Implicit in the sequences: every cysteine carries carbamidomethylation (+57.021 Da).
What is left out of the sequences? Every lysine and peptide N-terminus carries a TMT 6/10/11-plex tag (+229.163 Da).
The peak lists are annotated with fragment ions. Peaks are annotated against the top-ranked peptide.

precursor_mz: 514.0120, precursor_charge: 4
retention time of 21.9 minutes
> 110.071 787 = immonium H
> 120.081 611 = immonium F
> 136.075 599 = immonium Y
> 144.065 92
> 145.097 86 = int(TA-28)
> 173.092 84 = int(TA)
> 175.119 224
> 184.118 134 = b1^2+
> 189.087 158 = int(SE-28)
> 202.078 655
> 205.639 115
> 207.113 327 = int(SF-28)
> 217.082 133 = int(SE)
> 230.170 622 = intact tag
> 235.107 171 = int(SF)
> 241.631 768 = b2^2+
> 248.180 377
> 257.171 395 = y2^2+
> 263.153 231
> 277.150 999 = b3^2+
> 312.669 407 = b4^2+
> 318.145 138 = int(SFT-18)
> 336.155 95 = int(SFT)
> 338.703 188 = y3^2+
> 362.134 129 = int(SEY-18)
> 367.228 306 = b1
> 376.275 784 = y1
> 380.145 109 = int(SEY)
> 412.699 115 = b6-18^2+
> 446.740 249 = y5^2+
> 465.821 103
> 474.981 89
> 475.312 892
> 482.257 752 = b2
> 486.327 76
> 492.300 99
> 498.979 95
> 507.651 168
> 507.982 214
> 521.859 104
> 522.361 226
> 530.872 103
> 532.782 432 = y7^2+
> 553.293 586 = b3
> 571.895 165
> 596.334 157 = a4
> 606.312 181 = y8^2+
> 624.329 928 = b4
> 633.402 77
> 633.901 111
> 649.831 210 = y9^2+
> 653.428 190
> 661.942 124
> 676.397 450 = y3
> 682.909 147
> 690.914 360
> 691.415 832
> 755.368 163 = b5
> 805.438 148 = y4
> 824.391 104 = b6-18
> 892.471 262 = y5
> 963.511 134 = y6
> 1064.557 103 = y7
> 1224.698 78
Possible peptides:
1. HDAAMSFTASEYHK [99%]
Modifications: only the fixed ones | Chemical formula: C85[13C]8H139N21[15N]2O27S | Calculated monoisotopic mass: 2052.0141 Da | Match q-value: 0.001 | Protein match: Aspartate carbamoyltransferase (pyrB, A0AAD0YT14) | Stretches of unproven order: none

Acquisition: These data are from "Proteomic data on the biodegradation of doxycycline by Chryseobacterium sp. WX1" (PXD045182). Organism: Chryseobacterium sp. P567. Experimental condition: strain: WX1; material: cells; time: 24 h; medium: doxycycline degradation medium. The proteins underwent trypsin digestion. Acquired on Orbitrap Exploris 480 with HCD.